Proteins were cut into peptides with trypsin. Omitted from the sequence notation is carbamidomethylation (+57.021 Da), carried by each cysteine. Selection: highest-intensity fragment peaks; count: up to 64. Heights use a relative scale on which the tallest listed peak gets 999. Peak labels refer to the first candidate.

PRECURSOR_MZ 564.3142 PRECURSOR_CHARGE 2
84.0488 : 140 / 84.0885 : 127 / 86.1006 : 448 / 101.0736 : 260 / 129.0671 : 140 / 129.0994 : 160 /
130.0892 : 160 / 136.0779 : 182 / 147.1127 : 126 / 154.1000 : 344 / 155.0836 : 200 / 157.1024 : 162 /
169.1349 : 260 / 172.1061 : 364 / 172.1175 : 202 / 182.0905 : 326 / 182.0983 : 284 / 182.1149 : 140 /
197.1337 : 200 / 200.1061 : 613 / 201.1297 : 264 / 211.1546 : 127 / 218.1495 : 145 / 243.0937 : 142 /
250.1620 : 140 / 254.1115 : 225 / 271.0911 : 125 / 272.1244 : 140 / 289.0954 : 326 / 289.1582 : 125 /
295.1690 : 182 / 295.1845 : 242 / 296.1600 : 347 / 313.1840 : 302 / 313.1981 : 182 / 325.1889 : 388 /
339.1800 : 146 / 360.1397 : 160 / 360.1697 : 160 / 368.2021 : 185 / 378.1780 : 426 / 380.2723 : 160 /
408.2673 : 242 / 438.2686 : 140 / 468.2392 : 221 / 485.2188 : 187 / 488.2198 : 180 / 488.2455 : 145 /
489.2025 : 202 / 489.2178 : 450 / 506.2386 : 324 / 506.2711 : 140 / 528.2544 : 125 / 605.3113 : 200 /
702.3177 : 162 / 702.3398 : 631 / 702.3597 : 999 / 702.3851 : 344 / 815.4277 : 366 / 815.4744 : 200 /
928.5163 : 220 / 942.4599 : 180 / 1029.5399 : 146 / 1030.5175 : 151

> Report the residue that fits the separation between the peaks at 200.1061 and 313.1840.
With a residue mass of 113.0841, leucine or isoleucine (L/I) matches the gap of 113.0779.

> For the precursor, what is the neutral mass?
(m/z − 1.00728) × 2 = 1126.614 Da.

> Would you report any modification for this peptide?
No reportable modification.

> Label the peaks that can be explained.
- y1, 147.1127
- y2, 218.1495
- y3, 378.1780
- y4, 506.2386
- y5, 605.3113
- y6, 702.3597
- y8, 928.5163
- b2, 200.1061
- b3, 313.1840
- y3-H2O, 360.1697
- y4-NH3, 489.2178
- b2-H2O, 182.0905
- b3-NH3, 296.1600
- b4-H2O, 408.2673
- a2, 172.1061
- int PVQ, 325.1889
- int LPVQ, 438.2686
- int PVQC, 485.2188

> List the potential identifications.
QAILPVQCAK
Reliability: 99%
Alternative assignments: n/a

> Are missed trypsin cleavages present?
Zero.